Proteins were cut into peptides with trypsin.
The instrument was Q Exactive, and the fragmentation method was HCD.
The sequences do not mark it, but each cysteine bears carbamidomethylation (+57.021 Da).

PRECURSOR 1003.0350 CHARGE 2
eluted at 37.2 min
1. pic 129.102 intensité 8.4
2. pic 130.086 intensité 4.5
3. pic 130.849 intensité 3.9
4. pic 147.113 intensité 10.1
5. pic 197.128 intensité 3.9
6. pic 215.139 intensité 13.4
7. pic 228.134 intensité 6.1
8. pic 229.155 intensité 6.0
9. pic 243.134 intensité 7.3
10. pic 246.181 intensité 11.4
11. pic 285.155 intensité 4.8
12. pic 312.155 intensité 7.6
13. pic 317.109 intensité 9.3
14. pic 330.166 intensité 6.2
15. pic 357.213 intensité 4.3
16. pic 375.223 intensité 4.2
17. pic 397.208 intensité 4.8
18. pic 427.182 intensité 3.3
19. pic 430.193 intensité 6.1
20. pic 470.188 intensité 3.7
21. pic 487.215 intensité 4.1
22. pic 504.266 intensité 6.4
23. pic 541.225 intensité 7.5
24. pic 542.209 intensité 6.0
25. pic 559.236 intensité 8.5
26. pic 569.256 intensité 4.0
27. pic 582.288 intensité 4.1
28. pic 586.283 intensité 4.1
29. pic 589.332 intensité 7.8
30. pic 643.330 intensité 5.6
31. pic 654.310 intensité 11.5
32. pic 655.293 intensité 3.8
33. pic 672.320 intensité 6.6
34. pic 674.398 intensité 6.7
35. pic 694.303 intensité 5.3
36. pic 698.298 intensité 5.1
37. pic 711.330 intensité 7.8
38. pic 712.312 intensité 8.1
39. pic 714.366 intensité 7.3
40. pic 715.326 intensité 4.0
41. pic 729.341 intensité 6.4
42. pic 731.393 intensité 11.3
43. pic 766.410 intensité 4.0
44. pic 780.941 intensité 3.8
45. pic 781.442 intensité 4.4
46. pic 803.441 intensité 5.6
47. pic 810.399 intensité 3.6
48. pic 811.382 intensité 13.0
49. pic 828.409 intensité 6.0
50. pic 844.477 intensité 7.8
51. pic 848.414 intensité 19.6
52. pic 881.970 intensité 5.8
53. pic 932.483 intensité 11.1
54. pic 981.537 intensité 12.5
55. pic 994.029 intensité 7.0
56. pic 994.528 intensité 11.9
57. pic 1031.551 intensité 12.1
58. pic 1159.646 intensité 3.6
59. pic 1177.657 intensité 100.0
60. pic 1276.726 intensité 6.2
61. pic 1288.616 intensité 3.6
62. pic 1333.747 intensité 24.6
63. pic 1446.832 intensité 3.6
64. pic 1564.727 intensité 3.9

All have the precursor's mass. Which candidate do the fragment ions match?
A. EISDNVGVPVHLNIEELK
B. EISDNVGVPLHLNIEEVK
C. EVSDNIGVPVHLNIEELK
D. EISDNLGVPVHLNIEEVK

Candidate D: EISDNLGVPVHLNIEEVK. Matching b and y ions: 9 for A, 15 for B, 3 for C and 20 for D.

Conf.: confident
Assignments: 147.11 (y1), 246.18 (y2), 375.22 (y3), 504.27 (y4), 731.39 (y6), 844.48 (y7), 981.54 (y8), 1177.66 (y10), 589.33 (y10^2+), 1276.73 (y11), 1333.75 (y12), 1446.83 (y13), 780.94 (y14^2+), 881.97 (y16^2+), 243.13 (b2), 330.17 (b3), 559.24 (b5), 672.32 (b6), 729.34 (b7), 828.41 (b8), 129.10 (y1-H2O), 130.09 (y1-NH3), 229.16 (y2-NH3), 357.21 (y3-H2O), 714.37 (y6-NH3), 1159.65 (y10-H2O), 312.16 (b3-H2O), 427.18 (b4-H2O), 541.23 (b5-H2O), 542.21 (b5-NH3), 654.31 (b6-H2O), 655.29 (b6-NH3), 711.33 (b7-H2O), 712.31 (b7-NH3), 810.40 (b8-H2O), 811.38 (b8-NH3), 215.14 (a2), 994.03 (prec-H2O^2+), 994.53 (prec-NH3^2+), 197.13 (internal VP), 228.13 (internal NL), 285.16 (internal NLG), 317.11 (internal SDN), 430.19 (internal ISDN), 674.40 (internal PVHLNI), 781.44 (y14^2+ 13C)